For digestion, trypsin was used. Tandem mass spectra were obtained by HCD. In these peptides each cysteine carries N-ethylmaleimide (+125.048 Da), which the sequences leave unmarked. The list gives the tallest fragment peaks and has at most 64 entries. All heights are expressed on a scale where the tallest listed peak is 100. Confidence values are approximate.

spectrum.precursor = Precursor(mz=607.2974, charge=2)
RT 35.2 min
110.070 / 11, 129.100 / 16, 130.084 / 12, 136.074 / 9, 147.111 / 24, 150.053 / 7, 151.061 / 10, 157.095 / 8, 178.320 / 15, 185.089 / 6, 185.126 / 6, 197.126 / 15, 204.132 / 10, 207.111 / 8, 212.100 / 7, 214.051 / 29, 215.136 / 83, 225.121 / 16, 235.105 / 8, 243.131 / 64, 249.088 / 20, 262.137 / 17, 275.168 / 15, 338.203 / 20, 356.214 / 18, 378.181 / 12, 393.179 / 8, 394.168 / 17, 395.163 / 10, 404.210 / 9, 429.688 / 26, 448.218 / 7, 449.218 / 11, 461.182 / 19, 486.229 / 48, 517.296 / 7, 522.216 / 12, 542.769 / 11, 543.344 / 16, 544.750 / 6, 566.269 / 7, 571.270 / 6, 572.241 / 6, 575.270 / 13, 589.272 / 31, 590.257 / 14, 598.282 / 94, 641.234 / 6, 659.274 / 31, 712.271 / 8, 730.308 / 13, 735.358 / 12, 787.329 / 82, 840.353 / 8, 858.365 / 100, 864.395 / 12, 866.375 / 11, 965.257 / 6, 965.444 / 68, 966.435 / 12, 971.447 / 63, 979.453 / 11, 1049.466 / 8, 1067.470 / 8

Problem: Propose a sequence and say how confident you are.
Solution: ELLAGAHEMDK (confidence 99%)

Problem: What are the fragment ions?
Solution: 110.070 = immonium H; 129.100 = y1-H2O; 130.084 = y1-NH3; 147.111 = y1; 185.126 = LA internal; 215.136 = a2; 225.121 = b2-H2O; 243.131 = b2; 262.137 = y2; 338.203 = b3-H2O; 356.214 = b3; 393.179 = y3; 394.168 = y7(2+); 395.163 = GAHE internal; 429.688 = y8(2+); 486.229 = y9(2+); 522.216 = y4; 542.769 = y10(2+); 598.282 = p-H2O(2+); 659.274 = y5; 730.308 = y6; 787.329 = y7; 840.353 = y8-H2O; 858.365 = y8; 971.447 = y9; 1049.466 = b10-H2O; 1067.470 = b10

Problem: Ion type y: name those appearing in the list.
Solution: y1, y2, y3, y4, y5, y6, y7, y8, y9 and y10.

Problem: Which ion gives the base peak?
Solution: What appears at m/z 858.365 is y8, namely the last 8 residues (AGAHEMDK), charge 1+.

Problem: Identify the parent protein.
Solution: Glucose-6-phosphate isomerase (FGENESH: predicted gene_10.249, A0A0K3CQR7, Rhodotorula toruloides), residues 319 to 329 (shared; other genes: 3).